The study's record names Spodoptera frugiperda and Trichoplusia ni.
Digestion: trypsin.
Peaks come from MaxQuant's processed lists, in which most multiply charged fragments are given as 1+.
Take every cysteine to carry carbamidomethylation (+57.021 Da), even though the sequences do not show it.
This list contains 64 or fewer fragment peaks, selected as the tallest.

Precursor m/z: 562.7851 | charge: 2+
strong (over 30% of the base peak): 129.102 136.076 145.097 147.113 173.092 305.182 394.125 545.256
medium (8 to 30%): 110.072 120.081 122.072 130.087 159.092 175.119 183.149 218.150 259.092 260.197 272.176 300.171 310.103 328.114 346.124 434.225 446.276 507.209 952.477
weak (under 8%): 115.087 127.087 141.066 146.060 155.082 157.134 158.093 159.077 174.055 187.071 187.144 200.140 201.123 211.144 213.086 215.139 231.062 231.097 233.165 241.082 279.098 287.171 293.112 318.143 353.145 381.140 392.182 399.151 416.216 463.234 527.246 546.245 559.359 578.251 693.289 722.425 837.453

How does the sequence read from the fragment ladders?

A precursor at m/z 562.7851 with charge 2+ means a neutral mass of 1123.556 Da.

From a start of water plus a proton (19.018), the y ions read from the C-terminal end:
y1 147.113: +128.095 = K
y2 260.197: +113.084 = L/I
y3 446.276: +186.079 = W
y4 559.359: +113.083 = L/I
y5 722.425: +163.066 = Y
y6 837.453: +115.028 = D
y7 952.477: +115.024 = D
The last y ion falls 172.09 short of MH+, which corresponds to a gap that could be A + T

Partial sequence: <gap 172.09>DDYLWLK. L stands for leucine or isoleucine, which have the same mass.

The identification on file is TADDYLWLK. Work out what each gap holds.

172.09 Da is TA, whose residues add up to 172.085.
Total: 1123.555 Da calculated, 1123.556 Da from the precursor.

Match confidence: near certain
Ion assignments: y1-H2O (129.102), y1-NH3 (130.087), Imm-Y (136.076), a2 (145.097), y1 (147.113), b2-H2O (155.082), Imm-W (159.092), b2 (173.092), y2 (260.197), int(DYL) (392.182), int(DDY) (394.125), y3 (446.276), int(YLW) (463.234), int(DDYL) (507.209), y4 (559.359), y5 (722.425), y6 (837.453), y7 (952.477)